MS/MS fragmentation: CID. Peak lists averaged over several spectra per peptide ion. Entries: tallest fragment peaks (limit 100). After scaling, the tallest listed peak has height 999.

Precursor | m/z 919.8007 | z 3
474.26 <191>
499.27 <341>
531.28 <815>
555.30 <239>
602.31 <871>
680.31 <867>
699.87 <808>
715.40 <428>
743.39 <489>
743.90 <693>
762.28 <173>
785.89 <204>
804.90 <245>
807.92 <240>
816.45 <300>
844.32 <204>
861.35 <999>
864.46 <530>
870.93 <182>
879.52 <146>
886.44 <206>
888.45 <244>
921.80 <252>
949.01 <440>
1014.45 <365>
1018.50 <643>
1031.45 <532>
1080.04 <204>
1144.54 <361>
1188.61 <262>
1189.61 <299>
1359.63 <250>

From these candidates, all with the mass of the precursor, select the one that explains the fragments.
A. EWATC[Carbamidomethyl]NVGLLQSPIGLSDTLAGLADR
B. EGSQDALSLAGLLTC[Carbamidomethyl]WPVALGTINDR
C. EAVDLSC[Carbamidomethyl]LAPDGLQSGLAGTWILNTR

A = EWATC[Carbamidomethyl]NVGLLQSPIGLSDTLAGLADR.

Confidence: 99%
Peak assignments:
- y(4), 474.26
- y(5), 531.28
- y(6), 602.31
- y(14)^2+, 699.87
- y(7), 715.40
- y(15)^2+, 743.39
- y(15)^2+ isotope, 743.90
- b(6), 762.28
- y(8), 816.45
- b(7)-NH3, 844.32
- b(7), 861.35
- y(19)^2+, 949.01
- y(10), 1018.50
- b(9), 1031.45
- b(10), 1144.54
- y(12), 1188.61
- y(12) isotope, 1189.61
- b(12), 1359.63